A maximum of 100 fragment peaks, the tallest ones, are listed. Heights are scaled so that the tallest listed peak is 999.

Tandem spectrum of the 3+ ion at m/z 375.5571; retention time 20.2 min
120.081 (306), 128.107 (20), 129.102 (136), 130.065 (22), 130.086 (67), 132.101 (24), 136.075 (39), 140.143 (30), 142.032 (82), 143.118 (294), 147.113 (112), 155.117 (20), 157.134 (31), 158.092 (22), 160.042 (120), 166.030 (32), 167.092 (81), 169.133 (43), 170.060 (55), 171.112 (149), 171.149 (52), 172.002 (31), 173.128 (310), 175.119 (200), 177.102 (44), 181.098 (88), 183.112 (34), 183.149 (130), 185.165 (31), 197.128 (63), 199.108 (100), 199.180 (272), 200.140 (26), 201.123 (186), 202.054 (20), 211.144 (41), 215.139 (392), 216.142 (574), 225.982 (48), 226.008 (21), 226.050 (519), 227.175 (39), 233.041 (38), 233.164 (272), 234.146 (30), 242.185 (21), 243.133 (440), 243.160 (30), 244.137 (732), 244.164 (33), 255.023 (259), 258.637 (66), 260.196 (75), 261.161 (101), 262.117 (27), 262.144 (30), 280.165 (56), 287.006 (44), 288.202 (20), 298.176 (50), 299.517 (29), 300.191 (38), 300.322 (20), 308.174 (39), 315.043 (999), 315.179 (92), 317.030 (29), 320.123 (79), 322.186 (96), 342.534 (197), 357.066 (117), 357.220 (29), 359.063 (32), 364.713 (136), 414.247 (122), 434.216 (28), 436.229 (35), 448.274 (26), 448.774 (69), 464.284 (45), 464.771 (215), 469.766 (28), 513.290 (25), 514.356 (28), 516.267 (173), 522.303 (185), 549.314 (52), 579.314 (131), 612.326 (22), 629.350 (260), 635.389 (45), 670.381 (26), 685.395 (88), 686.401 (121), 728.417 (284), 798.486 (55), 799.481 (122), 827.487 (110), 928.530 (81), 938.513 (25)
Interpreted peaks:
120.08 imm F
158.09 y(1)-NH3
169.13 a(2)
175.12 y(1)
197.13 b(2)
258.64 y(3)++
280.17 b(3)-H2O
298.18 b(3)
300.19 TVV internal
315.18 y(4)++
322.19 y(2)
342.53 y(8)+++
364.71 y(5)++
414.25 y(6)++
464.77 y(7)++
516.27 y(3)
612.33 y(4)-NH3
629.35 y(4)
728.42 y(5)
827.49 y(6)
928.53 y(7)
Leading candidate: VPTVVLH(cam)FR
Conf.: very likely, 90%
Mods: carbamidomethylation on H7; Chemical formula: C53H85N15O12; Theoretical neutral mass: 1123.6502 Da; Mass error: -0.7 ppm; Matched intensity: 23%; Precursor neutral mass: 1123.649 Da; Residues whose order the peaks leave open: none

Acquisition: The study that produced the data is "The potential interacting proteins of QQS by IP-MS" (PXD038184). The sample originates from Arabidopsis thaliana. Sample conditions: material: anthers; time: flower stage 12-15; extract: immunoprecipitate. Cleaved with trypsin. For these measurements the instrument was LTQ and fragmentation was done by HCD.